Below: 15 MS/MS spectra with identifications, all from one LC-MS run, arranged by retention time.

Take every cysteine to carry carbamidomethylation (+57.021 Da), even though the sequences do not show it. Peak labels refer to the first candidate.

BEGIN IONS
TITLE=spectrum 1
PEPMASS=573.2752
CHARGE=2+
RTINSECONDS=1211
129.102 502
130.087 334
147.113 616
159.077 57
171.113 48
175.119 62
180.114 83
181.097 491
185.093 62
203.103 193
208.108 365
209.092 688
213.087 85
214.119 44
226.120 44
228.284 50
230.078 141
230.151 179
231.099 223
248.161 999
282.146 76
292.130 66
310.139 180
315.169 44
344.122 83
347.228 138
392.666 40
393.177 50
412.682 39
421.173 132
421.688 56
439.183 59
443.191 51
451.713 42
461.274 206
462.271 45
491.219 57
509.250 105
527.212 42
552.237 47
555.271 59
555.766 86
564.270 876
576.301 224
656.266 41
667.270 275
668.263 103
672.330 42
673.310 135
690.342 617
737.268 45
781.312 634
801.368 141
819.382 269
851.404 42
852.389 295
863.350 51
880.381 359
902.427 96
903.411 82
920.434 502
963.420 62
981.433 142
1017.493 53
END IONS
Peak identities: y1-H2O = 129.10, y1-NH3 = 130.09, y1 = 147.11, TE-CO internal = 203.10, b2-H2O = 208.11, b2-NH3 = 209.09, TE-H2O internal = 213.09, NV internal = 214.12, b2 = 226.12, ND internal = 230.08, y2-H2O = 230.15, TE internal = 231.10, y2 = 248.16, b3-NH3 = 310.14, NVT internal = 315.17, NDN internal = 344.12, y3 = 347.23, b4-NH3 = 439.18, NDNV internal = 443.19, y8-H2O^2 = 451.71, y4 = 461.27, y9^2 = 509.25, b5-H2O = 552.24, precursor-H2O^2 = 564.27, y5 = 576.30, b6-H2O = 667.27, b6-NH3 = 668.26, y6-H2O = 672.33, y6-NH3 = 673.31, y6 = 690.34, b7-H2O = 781.31, y7-H2O = 801.37, y7 = 819.38, b8-H2O = 880.38, y8-H2O = 902.43, y8-NH3 = 903.41, y8 = 920.43, b9-H2O = 981.43, y9 = 1017.49
Call: QPTENDNVTK
Probability correct: 0.99
Next best: none
Mass error: -0.2 ppm

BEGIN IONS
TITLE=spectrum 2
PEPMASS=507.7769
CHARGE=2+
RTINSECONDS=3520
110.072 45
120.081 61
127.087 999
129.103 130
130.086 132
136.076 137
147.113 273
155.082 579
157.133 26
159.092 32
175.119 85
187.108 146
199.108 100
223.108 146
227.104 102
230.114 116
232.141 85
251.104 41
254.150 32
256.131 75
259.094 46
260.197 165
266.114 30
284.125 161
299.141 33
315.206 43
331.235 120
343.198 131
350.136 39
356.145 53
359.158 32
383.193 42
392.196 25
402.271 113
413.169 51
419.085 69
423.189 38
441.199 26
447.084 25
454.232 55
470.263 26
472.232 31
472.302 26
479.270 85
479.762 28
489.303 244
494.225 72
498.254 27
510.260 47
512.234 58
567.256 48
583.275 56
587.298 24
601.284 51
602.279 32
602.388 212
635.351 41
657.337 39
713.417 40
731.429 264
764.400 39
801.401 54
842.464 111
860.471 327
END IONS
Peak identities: a2 = 127.09, y1-H2O = 129.10, y1-NH3 = 130.09, y1 = 147.11, b2 = 155.08, PE-CO internal = 199.11, PE internal = 227.10, SAA internal = 230.11, a3 = 256.13, EE internal = 259.09, y2 = 260.20, b3-H2O = 266.11, b3 = 284.13, y3 = 331.24, LSAA internal = 343.20, PEE internal = 356.15, y4 = 402.27, b4 = 413.17, y9-H2O^2 = 470.26, y9^2 = 479.27, y5 = 489.30, y6 = 602.39, y7-H2O = 713.42, y7 = 731.43, y8-H2O = 842.46, y8 = 860.47
Call: GPEELSAAIK
Probability correct: 0.99
Next best: none
Mass error: -0.1 ppm
Taxon: Bombyx mori

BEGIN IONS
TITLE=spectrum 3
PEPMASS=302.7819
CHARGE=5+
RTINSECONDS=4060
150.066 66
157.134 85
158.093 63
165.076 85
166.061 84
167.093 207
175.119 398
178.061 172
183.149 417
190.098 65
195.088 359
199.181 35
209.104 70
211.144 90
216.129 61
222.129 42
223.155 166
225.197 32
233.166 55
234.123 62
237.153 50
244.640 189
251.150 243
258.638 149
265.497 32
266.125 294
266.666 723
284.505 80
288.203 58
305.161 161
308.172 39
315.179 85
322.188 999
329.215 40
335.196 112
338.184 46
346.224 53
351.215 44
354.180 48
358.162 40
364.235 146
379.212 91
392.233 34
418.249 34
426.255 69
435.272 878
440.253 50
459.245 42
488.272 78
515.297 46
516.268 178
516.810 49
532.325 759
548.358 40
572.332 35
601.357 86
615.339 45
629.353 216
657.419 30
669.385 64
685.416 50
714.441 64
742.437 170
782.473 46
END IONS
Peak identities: y1-NH3 = 158.09, GH-CO internal = 167.09, y1 = 175.12, PI-CO internal = 183.15, GH internal = 195.09, HA internal = 209.10, PI internal = 211.14, LH-CO internal = 223.16, LH internal = 251.15, GHA internal = 266.13, y4^2 = 266.67, y2-NH3 = 305.16, b6^2 = 308.17, y2 = 322.19, y5^2 = 335.20, LHL internal = 364.24, GHAL internal = 379.21, y3-NH3 = 418.25, y3 = 435.27, HALH internal = 459.25, y4-NH3 = 515.30, y8^2 = 516.81, y4 = 532.33, b6 = 615.34, y5 = 669.39, y6 = 782.47
Call: VGHALHLLHPIFR
Probability correct: 0.99
Next best: none
Mass error: +0.2 ppm

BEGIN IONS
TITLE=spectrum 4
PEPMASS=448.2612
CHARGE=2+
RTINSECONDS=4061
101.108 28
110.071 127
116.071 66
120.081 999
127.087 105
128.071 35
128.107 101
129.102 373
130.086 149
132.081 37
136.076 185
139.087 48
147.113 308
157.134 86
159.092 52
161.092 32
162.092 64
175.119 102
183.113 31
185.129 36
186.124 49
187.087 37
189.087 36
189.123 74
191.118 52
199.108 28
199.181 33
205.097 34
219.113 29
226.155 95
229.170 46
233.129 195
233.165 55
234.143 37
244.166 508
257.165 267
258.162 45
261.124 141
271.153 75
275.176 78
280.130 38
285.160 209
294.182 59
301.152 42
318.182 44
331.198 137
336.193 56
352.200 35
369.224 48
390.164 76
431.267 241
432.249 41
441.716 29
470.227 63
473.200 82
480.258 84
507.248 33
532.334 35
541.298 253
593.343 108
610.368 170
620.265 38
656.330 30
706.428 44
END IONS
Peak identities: immonium W = 159.09, y1 = 175.12, a2 = 258.16, y3-NH3 = 352.20, y3 = 369.22, y6-NH3 = 593.34, y6 = 610.37
Call: VWGALPPR
Probability correct: 0.90
Next best: none
Mass error: +0.3 ppm

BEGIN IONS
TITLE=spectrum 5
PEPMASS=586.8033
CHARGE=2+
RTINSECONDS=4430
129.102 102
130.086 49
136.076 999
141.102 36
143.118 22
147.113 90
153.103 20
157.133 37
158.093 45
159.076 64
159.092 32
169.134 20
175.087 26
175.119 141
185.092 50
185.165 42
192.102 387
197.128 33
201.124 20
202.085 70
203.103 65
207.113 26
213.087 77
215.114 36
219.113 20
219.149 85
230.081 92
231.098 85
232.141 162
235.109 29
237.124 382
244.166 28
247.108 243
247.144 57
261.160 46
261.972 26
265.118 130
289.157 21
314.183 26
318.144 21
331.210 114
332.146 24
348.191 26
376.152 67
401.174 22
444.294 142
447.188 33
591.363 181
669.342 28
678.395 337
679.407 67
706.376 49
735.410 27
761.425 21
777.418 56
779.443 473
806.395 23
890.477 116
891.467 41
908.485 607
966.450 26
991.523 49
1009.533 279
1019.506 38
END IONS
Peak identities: immonium Y = 136.08, y1-NH3 = 158.09, y1 = 175.12, TE-CO internal = 203.10, SF-CO internal = 207.11, TE-H2O internal = 213.09, y2-NH3 = 215.11, TE internal = 231.10, y2 = 232.14, SF internal = 235.11, a2 = 237.12, b2-H2O = 247.11, FL internal = 261.16, b2 = 265.12, y3-NH3 = 314.18, y3 = 331.21, TET internal = 332.15, SFL internal = 348.19, b3-H2O = 376.15, y4 = 444.29, y5 = 591.36, y6 = 678.40, y7 = 779.44, y8-H2O = 890.48, y8-NH3 = 891.47, y8 = 908.49, y9-H2O = 991.52, y9 = 1009.53
Call: YTETSFLVGR
Probability correct: 0.99
Next best: none
Mass error: +4.0 ppm
Taxon: Bombyx mori

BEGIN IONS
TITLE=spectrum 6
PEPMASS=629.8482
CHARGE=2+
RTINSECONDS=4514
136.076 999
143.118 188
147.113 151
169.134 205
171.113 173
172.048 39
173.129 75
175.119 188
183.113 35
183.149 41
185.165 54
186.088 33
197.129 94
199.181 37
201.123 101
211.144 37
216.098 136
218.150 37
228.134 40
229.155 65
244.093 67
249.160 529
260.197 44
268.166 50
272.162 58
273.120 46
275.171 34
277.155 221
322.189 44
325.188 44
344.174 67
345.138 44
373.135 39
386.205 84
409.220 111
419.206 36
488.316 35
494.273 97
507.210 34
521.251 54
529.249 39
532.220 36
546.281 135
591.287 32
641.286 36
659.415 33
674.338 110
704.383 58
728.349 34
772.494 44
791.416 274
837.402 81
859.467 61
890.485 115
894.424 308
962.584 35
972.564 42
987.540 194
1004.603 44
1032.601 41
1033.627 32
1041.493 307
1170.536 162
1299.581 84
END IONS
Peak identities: a2 = 143.12, y1 = 147.11, b2 = 171.11, y2 = 260.20, b3 = 272.16, y9^2 = 494.27, y6 = 704.38, y7 = 791.42, y8 = 890.49, y9 = 987.54
Call: GLTPVSTDEVLK
Probability correct: 0.99
Next best: none
Mass error: +0.2 ppm

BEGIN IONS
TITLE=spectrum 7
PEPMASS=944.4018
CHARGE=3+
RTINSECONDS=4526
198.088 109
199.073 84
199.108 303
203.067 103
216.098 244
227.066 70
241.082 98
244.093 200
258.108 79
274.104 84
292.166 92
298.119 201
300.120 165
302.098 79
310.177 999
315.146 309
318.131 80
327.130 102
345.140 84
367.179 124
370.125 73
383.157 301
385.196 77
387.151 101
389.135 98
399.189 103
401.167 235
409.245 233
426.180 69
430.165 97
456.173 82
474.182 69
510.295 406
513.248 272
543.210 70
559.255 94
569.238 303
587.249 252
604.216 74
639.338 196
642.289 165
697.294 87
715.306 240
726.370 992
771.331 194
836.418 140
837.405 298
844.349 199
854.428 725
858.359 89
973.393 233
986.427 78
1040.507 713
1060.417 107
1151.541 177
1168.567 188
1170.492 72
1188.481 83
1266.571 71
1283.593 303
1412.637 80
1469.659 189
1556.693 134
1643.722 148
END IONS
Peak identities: SQ-H2O internal = 198.09, PT internal = 199.11, b2 = 203.07, SQ internal = 216.10, DQ internal = 244.09, QE internal = 258.11, SGE internal = 274.10, y2-H2O = 292.17, b3 = 300.12, GED internal = 302.10, y2 = 310.18, WQ internal = 315.15, SET internal = 318.13, ESQ-H2O internal = 327.13, ESQ internal = 345.14, b4-H2O = 383.16, QEE internal = 387.15, SGED internal = 389.14, b4 = 401.17, y3 = 409.25, QEES internal = 474.18, y4 = 510.30, PTWQ internal = 513.25, a5 = 559.26, b5-H2O = 569.24, b5 = 587.25, y5 = 639.34, PTWQE internal = 642.29, b6-H2O = 697.29, b6 = 715.31, y6 = 726.37, PTWQEE internal = 771.33, y7-H2O = 836.42, y7-NH3 = 837.41, b7 = 844.35, y7 = 854.43, b8 = 973.39, y8 = 1040.51, b9 = 1060.42, y9-NH3 = 1151.54, y9 = 1168.57, b10 = 1188.48, y10-NH3 = 1266.57, y10 = 1283.59, y11 = 1412.64, y12 = 1469.66, y13 = 1556.69, y14 = 1643.72
Call: SDPTWQEESQSSGEDQWQSETVYK
Probability correct: 0.99
Next best: none
Mass error: -0.2 ppm
Taxon: Bombyx mori

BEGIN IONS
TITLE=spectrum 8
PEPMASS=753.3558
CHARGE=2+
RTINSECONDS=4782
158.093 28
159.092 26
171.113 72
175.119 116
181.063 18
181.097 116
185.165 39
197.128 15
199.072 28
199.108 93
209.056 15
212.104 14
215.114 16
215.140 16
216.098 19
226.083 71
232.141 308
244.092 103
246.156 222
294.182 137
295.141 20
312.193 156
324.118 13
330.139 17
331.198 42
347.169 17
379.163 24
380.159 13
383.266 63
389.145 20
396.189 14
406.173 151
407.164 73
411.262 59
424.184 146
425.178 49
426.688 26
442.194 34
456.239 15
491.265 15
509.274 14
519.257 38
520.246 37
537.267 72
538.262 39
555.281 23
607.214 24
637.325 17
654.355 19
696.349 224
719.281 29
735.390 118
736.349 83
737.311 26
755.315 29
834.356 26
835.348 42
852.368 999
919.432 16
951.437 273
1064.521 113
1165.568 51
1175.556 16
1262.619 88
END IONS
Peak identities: y1-NH3 = 158.09, PT-CO internal = 171.11, y1 = 175.12, PT-H2O internal = 181.10, VP internal = 197.13, PT internal = 199.11, NP internal = 212.10, TL internal = 215.14, a2 = 216.10, b2-H2O = 226.08, b2 = 244.09, y2 = 246.16, PTL-H2O internal = 294.18, PTL internal = 312.19, b3-NH3 = 324.12, PTLV internal = 411.26, b4-H2O = 424.18, y7^2 = 426.69, b4 = 442.19, b5-H2O = 537.27, b5 = 555.28, b6-NH3 = 637.33, y6-H2O = 737.31, y6 = 755.32, y7-H2O = 834.36, y7-NH3 = 835.35, y7 = 852.37, y8 = 951.44, y9 = 1064.52, y10 = 1165.57, y11 = 1262.62
Call: ENPTLVPSCFDAR
Probability correct: 0.99
Next best: none
Mass error: -0.7 ppm
Taxon: Bombyx mori

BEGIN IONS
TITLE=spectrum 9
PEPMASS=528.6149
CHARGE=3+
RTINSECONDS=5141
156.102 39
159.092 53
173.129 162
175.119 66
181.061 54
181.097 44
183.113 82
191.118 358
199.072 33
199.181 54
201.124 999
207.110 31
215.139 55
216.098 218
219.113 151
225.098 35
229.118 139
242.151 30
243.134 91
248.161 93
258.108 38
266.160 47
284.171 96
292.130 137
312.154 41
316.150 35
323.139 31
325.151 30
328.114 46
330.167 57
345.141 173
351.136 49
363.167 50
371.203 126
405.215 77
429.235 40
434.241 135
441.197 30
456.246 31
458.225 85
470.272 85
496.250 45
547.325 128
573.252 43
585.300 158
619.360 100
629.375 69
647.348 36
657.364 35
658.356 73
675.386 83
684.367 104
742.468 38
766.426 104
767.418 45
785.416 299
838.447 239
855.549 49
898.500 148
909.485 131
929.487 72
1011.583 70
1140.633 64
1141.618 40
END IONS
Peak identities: a2 = 201.12, b2 = 229.12, y2-H2O = 266.16, y2 = 284.17, b3 = 316.15, SQE internal = 345.14, y3 = 371.20, ITVD internal = 429.24, LSQE internal = 458.23, y4 = 470.27, b5 = 573.25, y5 = 585.30, y6 = 684.37, y7 = 785.42, y8 = 898.50, y9 = 1011.58, y10 = 1140.63
Call: DLSQELITVDVSHK
Probability correct: 0.99
Next best: none
Mass error: +1.7 ppm

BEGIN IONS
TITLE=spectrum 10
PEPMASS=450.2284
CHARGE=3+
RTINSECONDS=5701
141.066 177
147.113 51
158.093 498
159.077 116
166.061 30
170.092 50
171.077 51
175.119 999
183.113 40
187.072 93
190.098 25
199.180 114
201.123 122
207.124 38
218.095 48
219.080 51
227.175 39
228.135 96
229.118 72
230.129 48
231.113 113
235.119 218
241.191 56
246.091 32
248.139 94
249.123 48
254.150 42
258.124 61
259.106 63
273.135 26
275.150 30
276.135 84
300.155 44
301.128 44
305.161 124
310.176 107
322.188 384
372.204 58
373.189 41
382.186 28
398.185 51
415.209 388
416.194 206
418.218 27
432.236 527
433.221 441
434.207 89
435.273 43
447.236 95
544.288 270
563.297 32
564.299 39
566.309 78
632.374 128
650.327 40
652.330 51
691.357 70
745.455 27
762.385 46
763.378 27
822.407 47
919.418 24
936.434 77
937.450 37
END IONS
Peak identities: y1 = 147.11, a2 = 159.08, b2 = 187.07, b3 = 300.16, y2 = 310.18, y3 = 447.24, y4 = 544.29, y5 = 691.36, y6 = 822.41, y7-NH3 = 919.42, y7 = 936.43
Call: ADLLNMFPHYK
Probability correct: 0.90
Next best: none
Mass error: -0.9 ppm
Taxon: Bombyx mori

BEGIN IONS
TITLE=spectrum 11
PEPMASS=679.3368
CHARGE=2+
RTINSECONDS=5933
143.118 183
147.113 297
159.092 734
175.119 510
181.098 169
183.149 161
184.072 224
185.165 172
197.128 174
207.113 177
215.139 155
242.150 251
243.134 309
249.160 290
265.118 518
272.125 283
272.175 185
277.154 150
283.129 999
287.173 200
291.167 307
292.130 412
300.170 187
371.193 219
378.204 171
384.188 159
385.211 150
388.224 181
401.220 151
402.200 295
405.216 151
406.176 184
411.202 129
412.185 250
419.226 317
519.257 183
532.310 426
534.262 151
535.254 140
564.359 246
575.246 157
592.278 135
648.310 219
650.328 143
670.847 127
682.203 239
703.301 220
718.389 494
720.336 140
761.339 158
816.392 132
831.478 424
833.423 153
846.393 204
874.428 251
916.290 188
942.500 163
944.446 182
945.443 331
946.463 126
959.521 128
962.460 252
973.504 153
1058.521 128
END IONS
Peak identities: b3-H2O = 184.07, y2-H2O = 265.12, y2 = 283.13, QLE internal = 371.19, y3-H2O = 378.20, YQL internal = 405.22, NYQ internal = 406.18, b5-H2O = 411.20, b5-NH3 = 412.19, LNYQ internal = 519.26, YQLE internal = 534.26, b6-NH3 = 575.25, b6 = 592.28, b7-NH3 = 703.30, b7 = 720.34, b8-NH3 = 816.39, b8 = 833.42, b9-H2O = 944.45, b9-NH3 = 945.44, b9 = 962.46, b10-NH3 = 1058.52
Call: GSGLNYQLEIYT
Probability correct: 0.90
Next best: none
Mass error: +2.1 ppm
Taxon: Bombyx mori
Another precursor seems to contribute: MNCM(ox)EYAYQLWLQGSK (3+), giving y1 = 147.11, y3 = 291.17, y4 = 419.23, y5 = 532.31, b5 = 682.20, y6 = 718.39, y7 = 831.48

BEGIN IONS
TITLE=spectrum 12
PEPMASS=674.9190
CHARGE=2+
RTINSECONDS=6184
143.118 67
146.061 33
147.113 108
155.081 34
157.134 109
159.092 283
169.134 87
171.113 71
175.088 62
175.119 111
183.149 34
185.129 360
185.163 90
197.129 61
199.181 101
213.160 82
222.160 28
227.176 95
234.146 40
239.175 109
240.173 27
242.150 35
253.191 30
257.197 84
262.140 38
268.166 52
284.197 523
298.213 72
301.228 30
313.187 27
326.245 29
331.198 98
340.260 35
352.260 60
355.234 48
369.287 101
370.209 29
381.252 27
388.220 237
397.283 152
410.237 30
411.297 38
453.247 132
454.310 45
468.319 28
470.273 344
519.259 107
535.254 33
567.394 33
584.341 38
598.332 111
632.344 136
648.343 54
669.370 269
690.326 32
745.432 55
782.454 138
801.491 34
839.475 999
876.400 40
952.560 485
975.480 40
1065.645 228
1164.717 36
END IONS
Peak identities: AV-CO internal = 143.12, a2 = 157.13, AV internal = 171.11, y1 = 175.12, b2 = 185.13, LL-CO internal = 199.18, VL internal = 213.16, LL internal = 227.18, GLA internal = 242.15, b3 = 284.20, LAQ internal = 313.19, VLL internal = 326.25, LGLA internal = 355.23, a4 = 369.29, GLAQ internal = 370.21, b4 = 397.28, y4-NH3 = 453.25, y4 = 470.27, b6 = 567.39, y5 = 598.33, y6 = 669.37, y7 = 782.45, y8 = 839.48, y9 = 952.56, y10 = 1065.65, y11 = 1164.72
Call: LAVLLGLAQPPTR
Probability correct: 0.99
Next best: none
Mass error: -0.3 ppm
Taxon: Bombyx mori
Another precursor seems to contribute: KKPVALLMHGLLGSADDWLLM(ox)GPSK (4+), giving y1 = 147.11, y2 = 234.15, b2 = 257.20, y3 = 331.20, y4 = 388.22, y5 = 535.25, y6 = 648.34

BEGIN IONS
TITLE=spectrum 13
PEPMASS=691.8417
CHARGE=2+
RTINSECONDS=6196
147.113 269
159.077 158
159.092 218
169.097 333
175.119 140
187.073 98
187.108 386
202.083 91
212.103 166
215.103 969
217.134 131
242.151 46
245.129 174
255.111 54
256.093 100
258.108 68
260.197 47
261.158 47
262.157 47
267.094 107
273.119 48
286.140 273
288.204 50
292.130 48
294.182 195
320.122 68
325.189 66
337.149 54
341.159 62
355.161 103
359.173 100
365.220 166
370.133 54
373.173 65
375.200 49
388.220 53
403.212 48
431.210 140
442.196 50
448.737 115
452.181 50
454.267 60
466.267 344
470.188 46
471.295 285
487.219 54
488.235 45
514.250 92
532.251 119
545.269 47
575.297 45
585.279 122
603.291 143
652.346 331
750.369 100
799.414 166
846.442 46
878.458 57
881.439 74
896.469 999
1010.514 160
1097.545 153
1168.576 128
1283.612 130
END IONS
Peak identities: y1 = 147.11, AS internal = 159.08, immonium W = 159.09, DA internal = 187.07, a2 = 187.11, SN internal = 202.08, NP internal = 212.10, b2 = 215.10, PF-CO internal = 217.13, PF internal = 245.13, ASN-H2O internal = 255.11, ASN internal = 273.12, b3 = 286.14, y2 = 294.18, b4-H2O = 355.16, NPF internal = 359.17, y3 = 365.22, b4 = 373.17, PFW internal = 431.21, y7^2 = 448.74, y4 = 466.27, b5-NH3 = 470.19, b5 = 487.22, PFWTA internal = 603.29, y5 = 652.35, y6 = 799.41, y7-H2O = 878.46, y7 = 896.47, y8 = 1010.51, y9 = 1097.55, y10 = 1168.58, y11 = 1283.61
Call: VDASNPFWTAFK
Probability correct: 0.99
Next best: none
Mass error: +1.6 ppm

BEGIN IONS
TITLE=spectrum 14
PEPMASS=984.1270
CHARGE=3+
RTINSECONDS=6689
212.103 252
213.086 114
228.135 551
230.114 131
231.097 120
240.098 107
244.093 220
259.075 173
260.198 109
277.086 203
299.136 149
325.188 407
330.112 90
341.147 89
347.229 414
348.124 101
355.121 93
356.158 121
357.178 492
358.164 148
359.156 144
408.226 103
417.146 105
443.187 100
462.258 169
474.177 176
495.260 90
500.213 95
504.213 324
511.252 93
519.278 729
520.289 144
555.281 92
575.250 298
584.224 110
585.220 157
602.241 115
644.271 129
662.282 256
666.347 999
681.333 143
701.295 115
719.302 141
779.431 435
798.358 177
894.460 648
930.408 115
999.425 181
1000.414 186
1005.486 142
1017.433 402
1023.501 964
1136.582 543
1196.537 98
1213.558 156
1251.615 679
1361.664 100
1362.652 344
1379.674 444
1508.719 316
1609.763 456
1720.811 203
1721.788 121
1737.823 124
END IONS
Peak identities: PN internal = 212.10, TE-H2O internal = 213.09, b2 = 228.14, QT internal = 230.11, TE internal = 231.10, QD internal = 244.09, EM(ox)-H2O internal = 259.08, y2 = 260.20, EM(ox) internal = 277.09, PNS internal = 299.14, PVQ internal = 325.19, EM(ox)A-H2O internal = 330.11, QTE-H2O internal = 341.15, y3 = 347.23, EM(ox)A internal = 348.12, SGPN internal = 356.16, b3 = 357.18, DIE internal = 358.16, QTE internal = 359.16, y4 = 462.26, PNSPV internal = 495.26, b4 = 504.21, b5-CH4SO = 511.25, y5 = 519.28, PVQTE internal = 555.28, b5 = 575.25, b6-H2O = 644.27, b6 = 662.28, y6 = 666.35, y12-H2O^2 = 681.33, b7-H2O = 701.30, b7 = 719.30, y7 = 779.43, y8 = 894.46, b9 = 930.41, b10-H2O = 999.43, b10-NH3 = 1000.41, y9-H2O = 1005.49, b10 = 1017.43, y9 = 1023.50, y10 = 1136.58, b12-NH3 = 1196.54, b12 = 1213.56, y11 = 1251.62, y12-H2O = 1361.66, y12-NH3 = 1362.65, y12 = 1379.67, y13 = 1508.72, y14 = 1609.76, y15-NH3 = 1720.81, y15 = 1737.82
Call: NIEM(ox)ASGPNSPVQTEQDIEDIFGDSLK
Probability correct: 0.99
Next best: none
Mass error: +1.4 ppm
Taxon: Bombyx mori

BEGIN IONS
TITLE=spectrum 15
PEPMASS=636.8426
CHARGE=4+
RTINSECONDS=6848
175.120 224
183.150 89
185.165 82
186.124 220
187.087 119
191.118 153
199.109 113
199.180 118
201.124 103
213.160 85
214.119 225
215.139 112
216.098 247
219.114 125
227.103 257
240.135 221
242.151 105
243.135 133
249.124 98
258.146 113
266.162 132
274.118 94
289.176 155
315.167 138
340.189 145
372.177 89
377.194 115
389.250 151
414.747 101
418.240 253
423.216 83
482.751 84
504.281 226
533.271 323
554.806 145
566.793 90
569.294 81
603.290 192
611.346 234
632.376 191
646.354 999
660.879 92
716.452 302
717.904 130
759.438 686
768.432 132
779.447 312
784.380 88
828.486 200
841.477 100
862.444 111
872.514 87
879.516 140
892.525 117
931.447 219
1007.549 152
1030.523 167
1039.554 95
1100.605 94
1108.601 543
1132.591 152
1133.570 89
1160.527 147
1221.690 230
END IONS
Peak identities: y1 = 175.12, y3-H2O^2 = 186.12, b2 = 266.16, TNV internal = 315.17, PEL internal = 340.19, y3 = 389.25, b7-NH3^2 = 423.22, y4 = 504.28, y9^2 = 554.81, y10^2 = 611.35, y5 = 632.38, y11^2 = 660.88, y12^2 = 717.90, y13^2 = 768.43, y6 = 779.45, b7 = 862.44, y7 = 892.53, y8 = 1007.55, y9 = 1108.60, y10 = 1221.69
Call: HKPELQEFTNVITDIFKDLTR
Probability correct: 0.99
Next best: none
Mass error: +1.1 ppm

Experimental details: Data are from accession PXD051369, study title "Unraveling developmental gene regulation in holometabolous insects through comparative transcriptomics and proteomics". The sample originates from Bombyx mori. Experimental condition: material: whole animal; time: egg, freshly laid (white); stage: egg. Proteins were subjected to digestion with trypsin. Spectra were recorded on Orbitrap Exploris 480 using HCD fragmentation.